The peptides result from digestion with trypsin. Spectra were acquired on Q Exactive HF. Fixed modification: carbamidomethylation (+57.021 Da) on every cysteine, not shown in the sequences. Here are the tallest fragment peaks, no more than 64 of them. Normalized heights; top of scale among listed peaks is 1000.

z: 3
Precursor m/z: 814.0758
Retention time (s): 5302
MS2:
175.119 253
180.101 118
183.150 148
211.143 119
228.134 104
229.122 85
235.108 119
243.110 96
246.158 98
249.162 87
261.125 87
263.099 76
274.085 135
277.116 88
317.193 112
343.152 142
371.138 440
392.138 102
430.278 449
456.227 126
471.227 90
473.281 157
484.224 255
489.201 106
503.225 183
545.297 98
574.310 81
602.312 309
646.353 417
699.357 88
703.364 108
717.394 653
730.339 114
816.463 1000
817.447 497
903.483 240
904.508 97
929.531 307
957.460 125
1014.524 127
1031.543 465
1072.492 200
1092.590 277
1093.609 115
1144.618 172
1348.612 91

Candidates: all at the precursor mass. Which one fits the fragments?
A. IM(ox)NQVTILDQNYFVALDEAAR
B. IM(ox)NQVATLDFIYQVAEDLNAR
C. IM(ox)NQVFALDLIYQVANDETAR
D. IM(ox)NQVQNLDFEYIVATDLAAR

Candidate D: IM(ox)NQVQNLDFEYIVATDLAAR. Matched b and y ion counts: 5 for A, 5 for B, 4 for C and 14 for D.

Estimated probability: 0.99
What each peak is:
- y1, 175.119
- int QV, 228.134
- int NQ, 243.110
- y2, 246.158
- b2, 261.125
- int FE, 277.116
- y3, 317.193
- y4, 430.278
- b4, 503.225
- y5, 545.297
- y11-H2O++, 602.312
- y6, 646.353
- y7, 717.394
- y8, 816.463
- y9, 929.531
- b9, 1072.492
- y10, 1092.590
- b11, 1348.612